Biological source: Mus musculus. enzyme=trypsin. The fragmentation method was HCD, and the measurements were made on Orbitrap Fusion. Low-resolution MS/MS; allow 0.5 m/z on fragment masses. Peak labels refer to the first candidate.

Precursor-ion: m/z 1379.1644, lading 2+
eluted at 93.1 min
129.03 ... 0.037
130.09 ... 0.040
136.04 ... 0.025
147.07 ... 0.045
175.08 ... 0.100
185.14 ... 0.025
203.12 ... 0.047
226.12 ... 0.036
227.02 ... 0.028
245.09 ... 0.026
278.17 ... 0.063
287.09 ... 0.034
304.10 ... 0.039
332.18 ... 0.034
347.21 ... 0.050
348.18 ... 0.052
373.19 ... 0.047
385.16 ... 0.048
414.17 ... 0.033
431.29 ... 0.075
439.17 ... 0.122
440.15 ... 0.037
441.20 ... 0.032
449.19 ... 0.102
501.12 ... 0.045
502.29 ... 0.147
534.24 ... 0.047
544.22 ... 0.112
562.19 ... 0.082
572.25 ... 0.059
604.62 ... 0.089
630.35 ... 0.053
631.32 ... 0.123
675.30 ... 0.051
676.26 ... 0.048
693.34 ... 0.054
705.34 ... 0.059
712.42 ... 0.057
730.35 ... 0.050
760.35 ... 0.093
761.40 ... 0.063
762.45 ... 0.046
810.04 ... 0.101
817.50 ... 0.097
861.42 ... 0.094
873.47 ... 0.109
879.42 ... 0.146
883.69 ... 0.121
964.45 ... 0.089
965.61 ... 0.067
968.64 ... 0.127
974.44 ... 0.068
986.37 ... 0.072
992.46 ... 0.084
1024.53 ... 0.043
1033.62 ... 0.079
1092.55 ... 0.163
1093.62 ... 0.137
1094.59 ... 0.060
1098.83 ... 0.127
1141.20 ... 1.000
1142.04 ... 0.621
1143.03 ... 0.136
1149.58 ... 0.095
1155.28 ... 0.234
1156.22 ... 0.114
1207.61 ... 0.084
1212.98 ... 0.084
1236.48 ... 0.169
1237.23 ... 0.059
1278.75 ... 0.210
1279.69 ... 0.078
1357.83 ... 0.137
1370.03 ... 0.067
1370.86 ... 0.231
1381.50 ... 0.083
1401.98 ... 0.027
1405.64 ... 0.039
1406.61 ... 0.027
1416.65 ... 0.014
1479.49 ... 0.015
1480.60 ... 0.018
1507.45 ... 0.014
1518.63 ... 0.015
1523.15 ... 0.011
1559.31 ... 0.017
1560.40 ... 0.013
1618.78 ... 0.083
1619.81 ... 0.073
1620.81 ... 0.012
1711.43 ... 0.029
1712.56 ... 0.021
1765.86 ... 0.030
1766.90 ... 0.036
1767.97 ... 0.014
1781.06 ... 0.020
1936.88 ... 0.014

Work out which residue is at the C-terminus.
Arginine, R.

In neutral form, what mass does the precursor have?
It is 2756.314 Da, since (m/z − 1.00728) × 2 gives that value.

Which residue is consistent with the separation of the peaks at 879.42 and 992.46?
The peaks are 113.04 apart, matching leucine or isoleucine (L/I) with residue mass 113.08.

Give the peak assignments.
431.29 y3 +QQR | 502.29 y4 +A | 631.32 y5 +E | 760.35 y6 +E | 873.47 y7 +L | 1149.58 y9 +YL | 1278.75 y10 +E | 1618.78 y13 +PKD | 810.04 y13^2 | 1765.86 y14 +F | 883.69 y14^2 | 968.64 y16^2 +GI | 1098.83 y18^2 +ME | 1155.28 y19^2 +L | 1212.98 y20^2 +D | 203.12 b2 +TT | 449.19 b4 +MD | 562.19 b5 +L | 693.34 b6 +M | 879.42 b8 +EG | 992.46 b9 +I | 1236.48 b11 +FP | 414.17 y3-NH3 | 185.14 b2-H2O | 544.22 b5-H2O | 675.30 b6-H2O | 861.42 b8-H2O | 974.44 b9-H2O | 534.24 a5 | 964.45 a9 | 175.08 a2 or y1 | 136.04 imm. Y | 1279.69 y10 13C | 1619.81 y13 13C | 1766.90 y14 13C

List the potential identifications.
TTMDLMEGIFPKDEYLLEEAQQR
Match probability: 99%
Other contenders: nothing close

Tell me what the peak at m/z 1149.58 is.
The signal at m/z 1149.58 corresponds to y9, namely the last 9 residues (YLLEEAQQR), charge 1+.

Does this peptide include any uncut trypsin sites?
1 missed: after K12.

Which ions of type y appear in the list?
y3, y4, y5, y6, y7, y9, y10, y13, y14, y16, y18, y19 and y20.

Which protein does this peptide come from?
Protein Shroom2 (Shroom2, A2ALU4), residues 1210 to 1232.